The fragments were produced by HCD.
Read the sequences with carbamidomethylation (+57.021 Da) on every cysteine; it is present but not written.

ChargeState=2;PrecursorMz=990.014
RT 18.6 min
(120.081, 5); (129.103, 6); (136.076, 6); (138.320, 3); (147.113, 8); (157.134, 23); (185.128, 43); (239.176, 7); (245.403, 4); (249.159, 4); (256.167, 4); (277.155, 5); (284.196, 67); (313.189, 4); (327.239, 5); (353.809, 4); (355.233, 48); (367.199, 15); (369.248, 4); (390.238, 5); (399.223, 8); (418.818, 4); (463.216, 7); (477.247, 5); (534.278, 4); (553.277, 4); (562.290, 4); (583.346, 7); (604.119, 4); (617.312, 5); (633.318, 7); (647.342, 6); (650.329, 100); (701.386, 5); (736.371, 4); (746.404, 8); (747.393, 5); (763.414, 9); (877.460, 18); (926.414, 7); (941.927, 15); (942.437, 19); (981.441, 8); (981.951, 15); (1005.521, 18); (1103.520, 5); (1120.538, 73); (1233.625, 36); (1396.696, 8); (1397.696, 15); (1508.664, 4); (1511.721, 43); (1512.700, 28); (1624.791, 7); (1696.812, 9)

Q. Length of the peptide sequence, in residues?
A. 17 residues in total.

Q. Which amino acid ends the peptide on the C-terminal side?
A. Residue: lysine (K).

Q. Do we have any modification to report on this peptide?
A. Yes. What should be reported: deamidation on N9.

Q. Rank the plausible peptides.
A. ALVAIDYIN[+0.9840]QNLPWGYK, 0.90 or ALVAIDYINQ[+0.9840]NLPWGYK, 0.05
Localization is not certain.

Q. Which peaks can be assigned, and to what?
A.
129.103 → y1-H2O
136.076 → imm Y
147.113 → y1
157.134 → a2
185.128 → b2
249.159 → internal YI-CO
277.155 → internal YI
284.196 → b3
327.239 → a4
355.233 → b4
367.199 → y3
399.223 → internal VAID
463.216 → internal AIDY
553.277 → y4
583.346 → b6
617.312 → y10^2
650.329 → y5
746.404 → b7
763.414 → y6
877.460 → y7
1005.521 → y8
1103.520 → y9-NH3
1120.538 → y9
1233.625 → y10
1396.696 → y11
1511.721 → y12
1624.791 → y13

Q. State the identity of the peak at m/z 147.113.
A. That's y1 at m/z 147.113, in other words the last residue (K), charge 1+.

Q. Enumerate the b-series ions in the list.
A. b2, b3, b4, b6 and b7.